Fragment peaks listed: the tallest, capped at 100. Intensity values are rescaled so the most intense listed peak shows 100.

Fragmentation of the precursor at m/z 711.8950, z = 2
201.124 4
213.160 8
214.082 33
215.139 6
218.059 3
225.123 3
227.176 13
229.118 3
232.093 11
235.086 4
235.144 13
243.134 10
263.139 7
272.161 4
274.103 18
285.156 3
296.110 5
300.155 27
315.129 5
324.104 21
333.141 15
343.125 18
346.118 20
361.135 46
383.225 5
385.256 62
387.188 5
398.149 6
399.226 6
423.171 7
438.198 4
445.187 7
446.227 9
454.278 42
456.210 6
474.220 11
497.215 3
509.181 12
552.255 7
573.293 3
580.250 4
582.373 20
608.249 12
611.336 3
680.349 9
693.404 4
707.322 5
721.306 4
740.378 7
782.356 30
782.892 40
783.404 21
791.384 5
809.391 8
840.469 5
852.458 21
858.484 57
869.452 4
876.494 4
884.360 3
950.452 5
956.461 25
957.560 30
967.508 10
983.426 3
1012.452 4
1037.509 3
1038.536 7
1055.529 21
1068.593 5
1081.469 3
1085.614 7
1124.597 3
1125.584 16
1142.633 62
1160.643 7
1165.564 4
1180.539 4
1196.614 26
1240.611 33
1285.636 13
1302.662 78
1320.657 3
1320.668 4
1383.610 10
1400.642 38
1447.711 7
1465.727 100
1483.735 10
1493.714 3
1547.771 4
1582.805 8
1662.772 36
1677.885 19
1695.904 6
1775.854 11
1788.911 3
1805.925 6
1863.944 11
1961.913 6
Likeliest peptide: LLASANLEEVTMK(+4) - 80%
Marked peaks: 383.225: y3; 611.336: y5; 740.378: y6; 967.508: y8; 1038.536: y9; 1125.584: y10; 1196.614: y11; 227.176: b2; 1124.597: b11-NH3

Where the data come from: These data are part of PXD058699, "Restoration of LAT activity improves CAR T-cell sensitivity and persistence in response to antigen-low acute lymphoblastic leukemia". Origin (species): Homo sapiens. Digest: trypsin. Data acquired on Q Exactive HF-X. Fragments with a clear isotope pattern were recalculated as singly charged ions.